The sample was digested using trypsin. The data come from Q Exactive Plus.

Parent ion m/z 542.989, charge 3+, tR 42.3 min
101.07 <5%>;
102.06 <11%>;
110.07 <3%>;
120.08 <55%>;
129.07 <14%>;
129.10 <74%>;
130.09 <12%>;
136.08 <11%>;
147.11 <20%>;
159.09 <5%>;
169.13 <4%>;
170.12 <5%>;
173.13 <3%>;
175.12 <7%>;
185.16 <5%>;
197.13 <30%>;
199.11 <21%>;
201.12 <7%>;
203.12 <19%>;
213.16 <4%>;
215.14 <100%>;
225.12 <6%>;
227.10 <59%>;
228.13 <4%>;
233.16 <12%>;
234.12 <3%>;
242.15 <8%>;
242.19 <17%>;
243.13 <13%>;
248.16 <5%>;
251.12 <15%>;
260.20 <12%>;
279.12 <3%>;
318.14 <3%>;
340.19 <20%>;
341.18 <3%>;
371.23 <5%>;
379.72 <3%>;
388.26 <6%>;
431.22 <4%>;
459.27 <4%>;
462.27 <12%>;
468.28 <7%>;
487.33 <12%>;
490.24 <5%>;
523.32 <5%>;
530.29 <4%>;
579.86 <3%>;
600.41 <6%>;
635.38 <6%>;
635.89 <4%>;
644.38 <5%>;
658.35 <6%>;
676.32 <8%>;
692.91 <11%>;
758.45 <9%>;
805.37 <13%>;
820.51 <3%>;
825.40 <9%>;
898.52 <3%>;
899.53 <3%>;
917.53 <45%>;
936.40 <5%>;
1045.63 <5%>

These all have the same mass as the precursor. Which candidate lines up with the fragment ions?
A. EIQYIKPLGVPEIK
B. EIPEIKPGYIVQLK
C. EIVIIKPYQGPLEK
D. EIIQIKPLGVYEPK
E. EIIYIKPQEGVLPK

Answer: B (EIPEIKPGYIVQLK).

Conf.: 0.99
Labelled peaks: 101.07 -> Imm-Q; 102.06 -> a_1; 129.10 -> y_1-H2O; 130.09 -> y_1-NH3; 136.08 -> Imm-Y; 147.11 -> y_1; 215.14 -> a_2; 225.12 -> b_2-H2O; 242.19 -> y_2-H2O; 243.13 -> b_2; 260.20 -> y_2; 318.14 -> internal-PGY; 340.19 -> b_3; 371.23 -> y_3-NH3; 388.26 -> y_3; 459.27 -> y_8++; 462.27 -> y_12+++; 468.28 -> internal-PEIK; 487.33 -> y_4; 523.32 -> y_9++; 530.29 -> internal-PGYIV; 579.86 -> y_10++; 600.41 -> y_5; 635.38 -> y_11-H2O++; 644.38 -> y_11++; 658.35 -> internal-PGYIVQ; 692.91 -> y_12++; 820.51 -> y_7; 917.53 -> y_8; 1045.63 -> y_9